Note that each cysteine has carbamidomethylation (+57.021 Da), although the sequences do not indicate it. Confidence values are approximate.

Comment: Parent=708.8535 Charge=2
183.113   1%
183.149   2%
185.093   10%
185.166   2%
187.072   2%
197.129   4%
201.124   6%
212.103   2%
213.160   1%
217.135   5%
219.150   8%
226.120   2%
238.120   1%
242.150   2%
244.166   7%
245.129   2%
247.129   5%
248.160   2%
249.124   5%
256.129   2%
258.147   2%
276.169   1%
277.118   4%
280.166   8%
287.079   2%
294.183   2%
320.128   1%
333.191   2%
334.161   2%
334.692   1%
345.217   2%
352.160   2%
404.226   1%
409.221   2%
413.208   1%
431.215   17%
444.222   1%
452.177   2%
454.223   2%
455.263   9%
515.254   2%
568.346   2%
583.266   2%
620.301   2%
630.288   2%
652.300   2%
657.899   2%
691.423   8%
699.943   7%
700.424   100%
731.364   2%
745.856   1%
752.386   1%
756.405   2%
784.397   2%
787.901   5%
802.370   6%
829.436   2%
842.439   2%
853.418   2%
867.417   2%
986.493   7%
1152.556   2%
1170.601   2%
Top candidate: WKEGEATLAPSLD (85%)
Modifications: none
Bond coverage: 6 of 12
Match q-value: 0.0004
Order taken from the database: W1-E3, G4-E5, A6-T7, L8-A9, L12-D13
Explained peaks: {"y4": 431.215, "b9": 986.493, "b7": 802.370, "y2": 247.129, "b5": 630.288, "y3": 334.161, "b11-H2O": 1152.556, "y4-H2O": 413.208, "b3": 444.222}

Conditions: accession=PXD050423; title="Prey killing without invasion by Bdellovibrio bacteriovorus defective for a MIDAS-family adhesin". Sample conditions: organism: Escherichia coli prey with Bdellovibrio bacteriovorus predator; strain: B. bacteriovorus HD100 Δbd0875 on E. coli S17-1; material: empty bdelloplasts enriched by Percoll gradient; genotype: predator deletion of bd0875 (MIDAS adhesin). Digested with trypsin. Acquisition details: instrument Q Exactive, fragmentation HCD.